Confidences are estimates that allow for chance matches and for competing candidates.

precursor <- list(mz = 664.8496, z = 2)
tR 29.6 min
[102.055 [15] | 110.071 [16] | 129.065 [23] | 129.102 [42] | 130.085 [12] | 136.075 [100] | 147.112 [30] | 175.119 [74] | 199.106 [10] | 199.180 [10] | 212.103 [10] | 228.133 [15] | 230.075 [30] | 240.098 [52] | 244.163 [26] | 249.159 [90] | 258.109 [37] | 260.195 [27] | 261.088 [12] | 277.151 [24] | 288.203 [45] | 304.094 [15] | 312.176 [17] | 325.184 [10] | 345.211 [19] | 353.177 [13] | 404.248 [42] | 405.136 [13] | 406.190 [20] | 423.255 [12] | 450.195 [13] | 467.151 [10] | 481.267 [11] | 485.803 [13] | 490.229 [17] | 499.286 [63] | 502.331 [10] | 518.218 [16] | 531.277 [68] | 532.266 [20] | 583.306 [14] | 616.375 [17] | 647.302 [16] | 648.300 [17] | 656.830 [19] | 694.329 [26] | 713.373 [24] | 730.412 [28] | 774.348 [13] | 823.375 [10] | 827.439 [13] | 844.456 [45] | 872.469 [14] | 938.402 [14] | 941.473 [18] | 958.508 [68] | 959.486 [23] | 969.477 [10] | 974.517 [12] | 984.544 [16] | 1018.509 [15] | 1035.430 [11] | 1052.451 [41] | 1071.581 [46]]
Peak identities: 102.055 -> a1 | 175.119 -> y1 | 240.098 -> b2-H2O | 258.109 -> b2 | 288.203 -> y2 | 353.177 -> b3-H2O | 502.331 -> y4 | 616.375 -> y5 | 730.412 -> y6 | 827.439 -> y7-NH3 | 844.456 -> y7 | 941.473 -> y8-NH3 | 958.508 -> y8 | 1071.581 -> y9
Best candidate: EQLNNNNTIIR, 0.99
Mods: none
Molecular formula: C54H93N19O20
Calculated mass: 1327.6844 Da
Share of listed intensity explained: 29%
Backbone bonds with an ion: 8 of 10
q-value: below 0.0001
Observed mass: 1327.685 Da

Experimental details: Taxon: Maribacter sp. MAR_2009_72. Protease: trypsin. The mass spectrometer used was Q Exactive HF, with HCD as the fragmentation method.